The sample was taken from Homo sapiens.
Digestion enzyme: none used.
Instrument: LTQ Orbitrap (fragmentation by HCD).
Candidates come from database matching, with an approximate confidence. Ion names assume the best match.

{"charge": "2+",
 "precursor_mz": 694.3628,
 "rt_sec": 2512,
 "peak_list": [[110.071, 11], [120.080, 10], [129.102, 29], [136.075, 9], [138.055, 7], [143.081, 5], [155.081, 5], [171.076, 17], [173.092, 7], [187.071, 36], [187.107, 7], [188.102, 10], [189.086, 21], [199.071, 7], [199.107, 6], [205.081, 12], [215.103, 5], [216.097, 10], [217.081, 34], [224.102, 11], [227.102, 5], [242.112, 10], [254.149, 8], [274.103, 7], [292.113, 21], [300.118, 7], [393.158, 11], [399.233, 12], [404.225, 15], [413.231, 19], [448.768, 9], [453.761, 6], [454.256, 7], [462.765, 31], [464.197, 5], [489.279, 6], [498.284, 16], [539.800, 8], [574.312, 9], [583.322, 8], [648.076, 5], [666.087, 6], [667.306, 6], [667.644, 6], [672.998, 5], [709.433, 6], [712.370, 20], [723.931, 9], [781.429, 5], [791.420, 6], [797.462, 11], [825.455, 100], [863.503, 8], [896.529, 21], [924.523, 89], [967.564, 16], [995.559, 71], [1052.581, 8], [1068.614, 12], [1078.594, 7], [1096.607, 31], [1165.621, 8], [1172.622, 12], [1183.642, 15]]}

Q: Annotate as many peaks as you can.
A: y2 +EG at 205.081, y3 +S at 292.113, y4 +T at 393.158, y5 +A at 464.197, y12 at 1172.622, b2 +NT at 216.097, b7 at 712.370, b8 +I at 825.455, b8^2 at 413.231, b9 +V at 924.523, b9^2 at 462.765, b10 +A at 995.559, b10^2 at 498.284, b11 +T at 1096.607, b12 +S at 1183.642, y2-18 at 187.071, y3-18 at 274.103, b2-17 at 199.071, b8-18^2 at 404.225, b9-18^2 at 453.761, b9-17^2 at 454.256, b10-18^2 at 489.279, b11-18 at 1078.594, b11-18^2 at 539.800, b12-18 at 1165.621, b12-18^2 at 583.322, a2 at 188.102, a8 at 797.462, a9 at 896.529, a10 at 967.564, a11 at 1068.614, int(AA) at 143.081, int(AT-18) at 155.081, int(TS-18) at 171.076, int(AT) at 173.092, int(TS) at 189.086, int(TP) at 199.107, int(SE) at 217.081

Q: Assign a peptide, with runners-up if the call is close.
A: {"NTPRAATIVATSEG": "99%"}

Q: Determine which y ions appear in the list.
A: y2, y3, y4, y5 and y12.

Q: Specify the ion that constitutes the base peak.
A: Assignment for m/z 825.455: b8, i.e. the first 8 residues (NTPRAATI), charge 1+.

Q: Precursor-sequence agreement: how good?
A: The mass error is +0.5 ppm, as the calculated m/z is 694.3624.

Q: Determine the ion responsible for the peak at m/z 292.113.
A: The peak at m/z 292.113 is assigned to y3, which represents the last 3 residues (SEG), charge 1+.